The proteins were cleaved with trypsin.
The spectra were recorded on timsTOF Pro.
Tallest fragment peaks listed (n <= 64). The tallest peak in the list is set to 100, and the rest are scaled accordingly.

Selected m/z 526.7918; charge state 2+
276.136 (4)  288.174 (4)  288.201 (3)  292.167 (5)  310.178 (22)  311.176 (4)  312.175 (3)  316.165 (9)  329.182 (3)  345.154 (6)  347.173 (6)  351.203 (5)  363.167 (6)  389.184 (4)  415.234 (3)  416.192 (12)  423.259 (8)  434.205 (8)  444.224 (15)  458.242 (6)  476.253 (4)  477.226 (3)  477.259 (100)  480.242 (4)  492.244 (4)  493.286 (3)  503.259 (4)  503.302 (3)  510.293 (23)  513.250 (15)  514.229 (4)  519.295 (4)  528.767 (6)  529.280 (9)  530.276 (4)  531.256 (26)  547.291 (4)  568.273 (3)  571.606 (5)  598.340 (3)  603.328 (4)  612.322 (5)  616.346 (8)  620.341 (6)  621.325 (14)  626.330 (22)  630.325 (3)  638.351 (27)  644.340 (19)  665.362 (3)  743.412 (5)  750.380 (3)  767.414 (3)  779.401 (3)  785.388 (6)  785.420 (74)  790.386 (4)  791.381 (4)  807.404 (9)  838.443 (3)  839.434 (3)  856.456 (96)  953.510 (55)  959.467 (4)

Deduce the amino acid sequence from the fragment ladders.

In neutral form, the 2+ precursor at m/z 526.7918 has a mass of 1051.569 Da.

y series read C-terminus first; origin at water plus a proton (19.018):
y2 310.178: +291.160 = tentatively K + Y, order unknown
y3 423.259: +113.081 = L/I
y4 510.293: +87.034 = S
y5 638.351: +128.058 = Q
y6 785.420: +147.069 = F
y7 856.456: +71.036 = A
y8 953.510: +97.054 = P
Last y -> MH+ (whole peptide): 99.07 = V

b ions, from the N-terminus, starting at a proton (1.007):
b 415.234: +414.227 = an unassigned stretch
b 630.325: +215.091 = tentatively N + T, or Q + S, order unknown
b 743.412: +113.087 = L/I
Gap between the last b ion and the whole peptide (MH+, less water): 291.15 = tentatively K + Y, order unknown

Partial sequence: VPAFQSL<gap 291.160>. Leu and Ile weigh the same, so both are written L.

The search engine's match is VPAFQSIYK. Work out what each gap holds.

YK accounts for the 291.160 gap (calc. 291.158).
Calculated mass 1051.570 Da; observed 1051.569 Da.

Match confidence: very strong
What each peak is:
int. FQ: 276.136
y2-H2O: 292.167
y2: 310.178
int. PAF: 316.165
int. QSI: 329.182
int. FQS-H2O: 345.154
int. AFQ: 347.173
int. FQS: 363.167
b4: 415.234
y3: 423.259
int. AFQS: 434.205
int. PAFQ: 444.224
int. FQSI: 476.253
y8++: 477.259
int. QSIY: 492.244
y4: 510.293
int. PAFQS: 531.256
y5-H2O: 620.341
y5-NH3: 621.325
b6: 630.325
y5: 638.351
int. PAFQSI: 644.340
b7: 743.412
y6-H2O: 767.414
y6: 785.420
y7-H2O: 838.443
y7-NH3: 839.434
y7: 856.456
y8: 953.510